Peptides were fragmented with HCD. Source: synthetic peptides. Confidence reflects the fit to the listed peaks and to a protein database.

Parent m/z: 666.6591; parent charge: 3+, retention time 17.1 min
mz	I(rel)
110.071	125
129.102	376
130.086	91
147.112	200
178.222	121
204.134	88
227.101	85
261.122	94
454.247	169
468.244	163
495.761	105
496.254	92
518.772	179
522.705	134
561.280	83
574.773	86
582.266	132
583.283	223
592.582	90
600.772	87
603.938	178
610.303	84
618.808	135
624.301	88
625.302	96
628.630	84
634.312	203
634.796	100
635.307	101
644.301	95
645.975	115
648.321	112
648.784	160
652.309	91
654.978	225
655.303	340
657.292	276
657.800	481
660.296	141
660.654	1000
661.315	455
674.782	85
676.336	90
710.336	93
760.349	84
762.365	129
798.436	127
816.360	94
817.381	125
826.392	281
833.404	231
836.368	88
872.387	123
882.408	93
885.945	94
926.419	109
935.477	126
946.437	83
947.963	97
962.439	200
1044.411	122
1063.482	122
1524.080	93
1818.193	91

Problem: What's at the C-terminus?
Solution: Lysine [K].

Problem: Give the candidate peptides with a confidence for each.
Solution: NNNLRVSHTEANSVDAEK [0.99]

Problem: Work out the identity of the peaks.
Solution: 147.112 = y1, 561.280 = y5, 648.321 = y6, 762.365 = y7, 833.404 = y8, 962.439 = y9, 1063.482 = y10, 600.772 = y11++, 644.301 = y12++, 798.436 = b7, 935.477 = b8, 468.244 = b8++, 518.772 = b9++, 583.283 = b10++, 618.808 = b11++, 826.392 = b15++, 926.419 = b17++, 129.102 = y1-H2O, 130.086 = y1-NH3, 816.360 = y8-NH3, 574.773 = b10-NH3++, 610.303 = b11-NH3++, 710.336 = b13-H2O++, 817.381 = b15-H2O++, 660.654 = precursor-H2O+++, 110.071 = immonium H